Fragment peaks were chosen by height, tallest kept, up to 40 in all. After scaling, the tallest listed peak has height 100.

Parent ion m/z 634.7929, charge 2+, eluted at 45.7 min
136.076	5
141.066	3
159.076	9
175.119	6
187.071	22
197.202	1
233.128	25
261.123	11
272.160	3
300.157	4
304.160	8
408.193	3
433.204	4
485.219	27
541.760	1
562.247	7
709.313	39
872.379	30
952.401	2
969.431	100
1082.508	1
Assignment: GEIPYFEEER
Estimated confidence: 99%
Formula: C57H81N13O20
Calculated mass: 1267.5721 Da
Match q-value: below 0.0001
Protein: Sulfite oxidase (SMACR_01132, A0A8S8ZS52)
Protein's organism: Sordaria macrospora
Explained peaks:
136.076	5 "Imm-Y"
141.066	3 "?"
159.076	9 "a_2"
175.119	6 "y_1"
187.071	22 "b_2"
197.202	1 "?"
233.128	25 "internal-PY-CO"
261.123	11 "internal-PY"
272.160	3 "a_3"
300.157	4 "b_3"
304.160	8 "y_2"
408.193	3 "internal-PYF"
433.204	4 "y_3"
485.219	27 "y_7²⁺"
541.760	1 "y_8²⁺"
562.247	7 "y_4"
709.313	39 "y_5"
872.379	30 "y_6"
952.401	2 "y_7-NH3"
969.431	100 "y_7"
1082.508	1 "y_8"

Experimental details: The sample under study is from Sordaria macrospora. Sample conditions: strain: R19027 (wild type); genotype: wild type; genome: PRJNA391581; material: mycelium; time: 7 days; medium: BMM liquid medium; method: trypsin digestion, pH 8. The proteins underwent trypsin digestion.